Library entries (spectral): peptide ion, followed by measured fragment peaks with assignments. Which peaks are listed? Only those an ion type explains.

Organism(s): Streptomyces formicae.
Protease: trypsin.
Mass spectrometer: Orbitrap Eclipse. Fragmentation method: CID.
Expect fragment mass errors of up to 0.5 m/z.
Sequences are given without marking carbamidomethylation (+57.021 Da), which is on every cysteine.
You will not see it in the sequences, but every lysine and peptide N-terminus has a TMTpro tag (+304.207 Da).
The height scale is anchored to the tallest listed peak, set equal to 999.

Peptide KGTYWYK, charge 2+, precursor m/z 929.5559
451.3:429 y1
614.4:467 y2
737.5:999 b1
800.3:412 y3
920.5:846 precursor-H2O^2+
1040.6:146 b4-H2O
1121.5:825 y6
1122.5:225 y6 13C
1244.7:560 b5
1407.7:615 b6
Match confidence: 95%

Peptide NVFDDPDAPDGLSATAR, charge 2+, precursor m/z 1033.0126
419.4:77 b1
518.3:73 b2
637.5:18 a3
675.4:310 y7
676.4:23 y7 13C
780.4:255 b4
878.4:43 b5-NH3
887.5:88 y9
895.5:842 b5
896.3:69 b5 13C
958.6:379 y10
959.5:75 y10 13C
1107.5:391 b7
1170.6:999 y12
1171.5:78 y12 13C
1178.6:126 b8
1267.5:25 y13-H2O
1285.6:266 y13
1390.6:280 b10
1391.6:27 b10 13C
1400.7:48 y14
1547.7:92 y15
1548.7:21 y15 13C
1560.7:20 b12
1646.8:48 y16
Match confidence: 99%